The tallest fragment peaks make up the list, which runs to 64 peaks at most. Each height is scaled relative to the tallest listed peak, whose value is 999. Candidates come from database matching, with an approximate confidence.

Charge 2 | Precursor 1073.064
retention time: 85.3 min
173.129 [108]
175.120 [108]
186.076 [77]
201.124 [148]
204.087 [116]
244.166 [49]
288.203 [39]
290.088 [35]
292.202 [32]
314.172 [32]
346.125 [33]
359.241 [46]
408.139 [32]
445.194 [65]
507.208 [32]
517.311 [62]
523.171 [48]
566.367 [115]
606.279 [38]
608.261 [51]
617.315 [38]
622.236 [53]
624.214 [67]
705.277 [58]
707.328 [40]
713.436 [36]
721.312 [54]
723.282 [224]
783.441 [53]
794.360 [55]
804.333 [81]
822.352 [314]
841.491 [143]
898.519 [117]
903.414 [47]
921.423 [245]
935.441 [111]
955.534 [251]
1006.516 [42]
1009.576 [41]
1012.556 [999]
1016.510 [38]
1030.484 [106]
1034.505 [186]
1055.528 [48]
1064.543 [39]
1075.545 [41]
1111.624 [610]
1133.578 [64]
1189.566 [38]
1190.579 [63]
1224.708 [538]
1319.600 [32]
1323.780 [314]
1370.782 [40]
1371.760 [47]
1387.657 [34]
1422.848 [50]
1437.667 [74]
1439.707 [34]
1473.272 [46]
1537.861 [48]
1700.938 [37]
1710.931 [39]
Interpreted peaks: 175.120 y1; 288.203 y2; 359.241 y3; 517.311 y5; 841.491 y9; 898.519 y10; 955.534 y11; 1012.556 y12; 1111.624 y13; 1224.708 y14; 1323.780 y15; 1422.848 y16; 1537.861 y17; 1700.938 y18; 201.124 b2; 445.194 b4; 608.261 b5; 723.282 b6; 822.352 b7; 921.423 b8; 1034.505 b9; 1133.578 b10; 705.277 b6-H2O; 903.414 b8-H2O; 173.129 a2; 794.360 a7; 1006.516 a9; 1064.543 precursor-NH3++; 314.172 DVV internal; 346.125 TDE internal; 408.139 DEY internal; 507.208 EYDV internal; 523.171 DEYD internal
Candidates:
- VTDEYDVVIVGGGPGGLSAAIR	confident
Mods: none | Molecular formula: C94H153N25O32 | Calculated mass: 2144.1113 Da | Share of listed intensity explained: 75% | Cleavages seen: 15 of 21 | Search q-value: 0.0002 | From protein: Electron transfer flavoprotein-ubiquinone oxidoreductase (WBGene00092507, A0A2A6CDD8) | Location: 47-68 | Measured neutral mass: 2144.113 Da

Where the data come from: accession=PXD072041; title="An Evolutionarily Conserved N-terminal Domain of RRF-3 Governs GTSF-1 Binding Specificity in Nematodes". The study covers Caenorhabditis briggsae and Pristionchus pacificus. Recorded for this sample: material: whole animals (gravid adults); genotype: wild type; treatment: IgG control (rabbit IgG); time: adult; extract: immunoprecipitation. The enzyme used for digestion was trypsin. Mass spectrometer: Q Exactive Plus. Fragmentation method: HCD.